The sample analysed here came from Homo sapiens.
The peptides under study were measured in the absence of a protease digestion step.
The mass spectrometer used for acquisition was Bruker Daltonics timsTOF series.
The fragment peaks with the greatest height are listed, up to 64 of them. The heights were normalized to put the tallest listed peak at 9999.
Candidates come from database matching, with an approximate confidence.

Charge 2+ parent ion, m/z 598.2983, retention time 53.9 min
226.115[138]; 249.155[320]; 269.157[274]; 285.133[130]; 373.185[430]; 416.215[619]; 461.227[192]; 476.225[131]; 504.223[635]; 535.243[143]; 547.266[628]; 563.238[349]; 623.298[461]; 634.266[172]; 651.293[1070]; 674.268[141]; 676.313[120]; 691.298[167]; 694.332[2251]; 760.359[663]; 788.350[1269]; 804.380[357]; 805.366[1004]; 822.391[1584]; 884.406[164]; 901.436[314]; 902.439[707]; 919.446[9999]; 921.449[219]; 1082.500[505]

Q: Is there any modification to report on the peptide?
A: Nope.

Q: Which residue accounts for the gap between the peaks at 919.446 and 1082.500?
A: The step is 163.054; tyrosine (Y) has residue mass 163.063 and matches it.

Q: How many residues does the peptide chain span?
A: The peptide has 9 residues.

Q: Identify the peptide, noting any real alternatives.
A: LYPQFMFHL
How sure: 99%

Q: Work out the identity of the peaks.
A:
int PQ	226.115
a2	249.155
y2	269.157
int FH	285.133
int PQF	373.185
int PQFM	504.223
y4	547.266
int FMFH	563.238
int PQFMF	651.293
y5	694.332
int PQFMFH	788.350
y6-NH3	805.366
y6	822.391
y7	919.446
y8	1082.500

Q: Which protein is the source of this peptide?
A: Protein transport protein Sec23A (SEC23A, Q15436), residues 576 to 584 (other genes whose proteins hold it: 1).

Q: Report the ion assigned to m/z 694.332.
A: m/z 694.332 = y5; the last 5 residues (FMFHL), charge 1+.